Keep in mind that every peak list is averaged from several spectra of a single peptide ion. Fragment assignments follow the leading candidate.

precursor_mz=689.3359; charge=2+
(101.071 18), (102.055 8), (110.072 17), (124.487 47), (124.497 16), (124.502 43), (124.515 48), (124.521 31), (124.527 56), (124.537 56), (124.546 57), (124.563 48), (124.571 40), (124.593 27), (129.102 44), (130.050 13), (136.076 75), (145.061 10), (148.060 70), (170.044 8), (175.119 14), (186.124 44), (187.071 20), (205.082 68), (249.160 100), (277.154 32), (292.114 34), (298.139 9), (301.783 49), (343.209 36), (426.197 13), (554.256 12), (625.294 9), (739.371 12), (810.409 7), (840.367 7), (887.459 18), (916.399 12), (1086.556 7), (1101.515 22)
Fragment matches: Imm-Q 101.071, Imm-E 102.055, y1-H2O+ 130.050, Imm-Y 136.076, y1+ 148.060, y2-H2O+ 187.071, y2+ 205.082, a2+ 249.160, b2+ 277.154, y3+ 292.114, PEA internal 298.139, PEAQ internal 426.197, PEAQQ internal 554.256, PEAQQA internal 625.294, b8+ 887.459, y9+ 916.399, b10+ 1086.556, y11+ 1101.515
Sequence: IYGKPEAQQASGE
Confidence: secure, 99%
Modifications: none
Monoisotopic mass: 1376.6572 Da
From protein: ATP-dependent Clp protease ATP-binding subunit ClpX (clpX, P0A6H1)
Location: 412-424
Taxon: Escherichia coli

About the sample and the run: Source species: Escherichia coli. Fragmentation was done with HCD.